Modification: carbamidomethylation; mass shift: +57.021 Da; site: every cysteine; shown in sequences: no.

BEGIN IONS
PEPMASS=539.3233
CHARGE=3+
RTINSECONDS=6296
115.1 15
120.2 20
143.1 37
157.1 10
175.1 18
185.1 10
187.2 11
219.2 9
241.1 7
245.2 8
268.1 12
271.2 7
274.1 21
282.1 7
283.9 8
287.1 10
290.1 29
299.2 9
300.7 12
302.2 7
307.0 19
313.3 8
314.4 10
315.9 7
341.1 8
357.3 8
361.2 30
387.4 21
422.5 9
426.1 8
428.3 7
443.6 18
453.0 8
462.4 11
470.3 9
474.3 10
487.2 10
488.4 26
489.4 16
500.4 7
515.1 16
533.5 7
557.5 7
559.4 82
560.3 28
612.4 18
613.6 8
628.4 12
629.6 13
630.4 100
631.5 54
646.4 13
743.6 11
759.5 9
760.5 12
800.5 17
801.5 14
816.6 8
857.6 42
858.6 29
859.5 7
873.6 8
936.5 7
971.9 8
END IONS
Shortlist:
* AAFALTALGGIAATLVR, 0.99
Formula: C74H126N20O20; Precursor error: +1.4 ppm; Share of listed intensity explained: 67%; Backbone bonds with an ion: 14 of 16; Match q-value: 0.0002; Order not fixed by the main ion series: T6-A7
Assignments:
m/z 630.4: y6
m/z 559.4: y5
m/z 631.5: y6 13C
m/z 857.6: y9
m/z 143.1: b2
m/z 361.2: b4
m/z 290.1: b3
m/z 858.6: y9 13C
m/z 560.3: y5 13C
m/z 488.4: y4
m/z 274.1: y2
m/z 387.4: y3
m/z 120.2: F immonium
m/z 175.1: y1
m/z 612.4: y6-H2O
m/z 800.5: y8
m/z 115.1: a2
m/z 646.4: b7
m/z 628.4: y13++ or b7-H2O
m/z 743.6: y7
m/z 157.1: y1-H2O
m/z 474.3: b5
m/z 470.3: y4-H2O
m/z 759.5: b8
m/z 873.6: b10
m/z 816.6: b9
m/z 315.9: y6++
m/z 428.3: b10-H2O++
m/z 533.5: p-H2O+++

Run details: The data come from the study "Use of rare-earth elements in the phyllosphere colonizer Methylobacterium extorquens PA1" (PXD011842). Sample species: Methylorubrum extorquens PA1. Protease: trypsin. The mass spectrometer used was Orbitrap Fusion, with HCD as the fragmentation method. The fragment scans are low resolution (about ±0.5 m/z).